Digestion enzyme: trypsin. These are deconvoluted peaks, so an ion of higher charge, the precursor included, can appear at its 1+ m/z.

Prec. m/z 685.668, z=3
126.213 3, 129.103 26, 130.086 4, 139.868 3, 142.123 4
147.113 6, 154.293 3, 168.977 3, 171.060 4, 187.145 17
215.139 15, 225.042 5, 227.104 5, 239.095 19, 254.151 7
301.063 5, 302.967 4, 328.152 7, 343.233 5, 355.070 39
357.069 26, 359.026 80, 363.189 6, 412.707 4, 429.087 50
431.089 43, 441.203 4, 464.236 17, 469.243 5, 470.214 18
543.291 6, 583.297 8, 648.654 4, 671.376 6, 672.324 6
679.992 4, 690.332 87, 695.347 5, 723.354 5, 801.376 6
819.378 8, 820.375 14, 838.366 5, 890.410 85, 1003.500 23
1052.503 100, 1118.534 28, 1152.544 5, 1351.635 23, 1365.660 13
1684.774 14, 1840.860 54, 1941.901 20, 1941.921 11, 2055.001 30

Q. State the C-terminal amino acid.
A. K, lysine.

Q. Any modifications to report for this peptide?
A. No.

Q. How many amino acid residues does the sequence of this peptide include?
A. Its length is 19 residues.

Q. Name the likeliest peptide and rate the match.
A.
  ITGVKGDEHDIAEPETSEK | near certain, 99%

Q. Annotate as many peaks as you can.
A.
1052.503,b10
690.332,y6
890.410,y8
1840.860,y17
2055.001,precursor
1118.534,y10
129.103,y1-H2O
1003.500,y9
1941.901,y18
464.236,y4
187.145,a2
215.139,b2
1684.774,y15
1365.660,b13
819.378,y7
583.297,b11^2
254.151,b3-H2O
328.152,internal PET
672.324,y6-H2O
363.189,y3
671.376,b7
147.113,y1
801.376,y7-H2O
227.104,internal EP
469.243,b9^2
723.354,b14-NH3^2
679.992,precursor-NH3^3
130.086,y1-NH3

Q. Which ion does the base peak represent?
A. What appears at m/z 1052.503 is b10, namely the first 10 residues (ITGVKGDEHD), charge 1+.